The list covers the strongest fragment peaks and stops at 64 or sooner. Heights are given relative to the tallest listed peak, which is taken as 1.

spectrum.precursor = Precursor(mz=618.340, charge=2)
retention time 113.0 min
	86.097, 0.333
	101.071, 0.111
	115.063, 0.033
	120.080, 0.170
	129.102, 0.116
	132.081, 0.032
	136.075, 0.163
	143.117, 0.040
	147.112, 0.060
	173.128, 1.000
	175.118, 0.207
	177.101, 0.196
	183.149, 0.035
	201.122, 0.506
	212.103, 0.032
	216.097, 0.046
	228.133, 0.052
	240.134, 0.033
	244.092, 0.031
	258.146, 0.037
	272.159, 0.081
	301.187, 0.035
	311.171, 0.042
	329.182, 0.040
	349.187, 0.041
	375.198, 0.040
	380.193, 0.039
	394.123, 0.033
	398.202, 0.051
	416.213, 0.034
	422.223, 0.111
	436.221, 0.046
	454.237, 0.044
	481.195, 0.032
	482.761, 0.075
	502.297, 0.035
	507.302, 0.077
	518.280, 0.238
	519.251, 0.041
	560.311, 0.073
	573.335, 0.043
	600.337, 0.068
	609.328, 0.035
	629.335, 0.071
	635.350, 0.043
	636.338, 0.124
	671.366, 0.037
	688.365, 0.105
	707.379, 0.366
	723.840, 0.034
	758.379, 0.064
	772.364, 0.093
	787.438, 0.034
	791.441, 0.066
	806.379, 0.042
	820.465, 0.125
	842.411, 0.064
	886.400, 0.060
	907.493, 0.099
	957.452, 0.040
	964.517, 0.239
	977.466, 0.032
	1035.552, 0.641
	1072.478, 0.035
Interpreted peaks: y1+ 175.118; y3+ 507.302; y4+ 636.338; y5+ 707.379; y6+ 820.465; y7+ 907.493; y8+ 964.517; y8++ 482.761; y9+ 1035.552; y9++ 518.280; b2+ 201.122; b3+ 272.159; b4+ 329.182; b5+ 416.213; b7+ 600.337; b4-H2O+ 311.171; b5-H2O+ 398.202; a2+ 173.128; a4+ 301.187; parent-H2O++ 609.328; internal AGS 216.097; internal VAG 228.133; L/I immonium 86.097; F immonium 120.080
Assignment: TVAGSIAEFK(+57.02)R, probability 75%

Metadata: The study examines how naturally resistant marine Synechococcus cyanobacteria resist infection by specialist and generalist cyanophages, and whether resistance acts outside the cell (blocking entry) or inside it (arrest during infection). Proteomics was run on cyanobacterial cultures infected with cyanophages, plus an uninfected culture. Experimental condition: organism: Synechococcus; treatment: cyanophage infection. Enzyme: trypsin. Acquisition details: instrument Q Exactive, fragmentation HCD.